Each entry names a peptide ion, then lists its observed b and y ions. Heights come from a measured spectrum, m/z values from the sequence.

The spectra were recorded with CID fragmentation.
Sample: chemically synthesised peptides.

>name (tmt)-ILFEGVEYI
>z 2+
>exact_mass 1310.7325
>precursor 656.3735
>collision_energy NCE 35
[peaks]
1180.645 (I=7) <b8>;
1017.582 (I=100) <b7>;
888.539 (I=40) <b6>;
856.409 (I=2) <y7>;
789.471 (I=4) <b5>;
732.449 (I=7) <b4>;
709.340 (I=9) <y6>;
603.407 (I=13) <b3>;
580.298 (I=4) <y5>;
523.276 (I=2) <y4>;
456.338 (I=9) <b2>;
424.208 (I=18) <y3>;
343.254 (I=7) <b1>;
295.165 (I=22) <y2>
//

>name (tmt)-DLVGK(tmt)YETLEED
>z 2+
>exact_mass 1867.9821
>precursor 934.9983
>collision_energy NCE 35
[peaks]
1524.799 (I=9) <y11>;
1477.867 (I=1) <b9>;
1411.715 (I=5) <y10>;
1364.783 (I=2) <b8>;
1312.647 (I=16) <y9>;
1263.735 (I=5) <b7>;
1255.625 (I=2) <y8>;
1134.692 (I=4) <b6>;
971.629 (I=6) <b5>;
898.368 (I=7) <y7>;
868.480 (I=52) <b11^2>;
803.958 (I=100) <b10^2>;
762.903 (I=1) <y11^2>;
739.437 (I=40) <b9^2>;
735.304 (I=2) <y6>;
682.895 (I=33) <b8^2>;
632.371 (I=34) <b7^2>;
614.371 (I=2) <b4>;
567.850 (I=9) <b6^2>;
557.350 (I=11) <b3>;
458.281 (I=10) <b2>;
345.197 (I=14) <b1>
//

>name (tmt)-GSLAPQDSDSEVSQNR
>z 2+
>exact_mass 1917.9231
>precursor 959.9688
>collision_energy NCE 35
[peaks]
1744.819 (I=8) <b15>;
1632.746 (I=3) <y15>;
1630.776 (I=2) <b14>;
1545.714 (I=4) <y14>;
1502.717 (I=3) <b13>;
1432.630 (I=18) <y13>;
1415.685 (I=15) <b12>;
1361.593 (I=89) <y12>;
1316.617 (I=22) <b11>;
1264.540 (I=1) <y11>;
1187.574 (I=3) <b10>;
1136.481 (I=8) <y10>;
1100.542 (I=74) <b9>;
1021.454 (I=90) <y9>;
985.515 (I=4) <b8>;
934.422 (I=5) <y8>;
898.483 (I=100) <b7>;
819.396 (I=96) <y7>;
783.456 (I=11) <b6>;
773.361 (I=2) <y14^2>;
732.363 (I=4) <y6>;
681.300 (I=2) <y12^2>;
655.398 (I=1) <b5>;
603.321 (I=22) <y5>;
558.345 (I=62) <b4>;
504.252 (I=6) <y4>;
487.308 (I=38) <b3>;
417.220 (I=1) <y3>;
374.224 (I=22) <b2>;
287.192 (I=4) <b1>
//

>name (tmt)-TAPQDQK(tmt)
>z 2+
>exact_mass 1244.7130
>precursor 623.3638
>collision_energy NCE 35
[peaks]
915.510 (I=19) <y6>;
870.452 (I=5) <b6>;
844.473 (I=65) <y5>;
747.420 (I=3) <y4>;
742.393 (I=100) <b5>;
504.334 (I=98) <y2>;
458.258 (I=3) <y6^2>;
422.740 (I=4) <y5^2>;
402.255 (I=37) <b2>;
376.276 (I=11) <y1>;
374.214 (I=9) <y4^2>;
331.218 (I=22) <b1>
//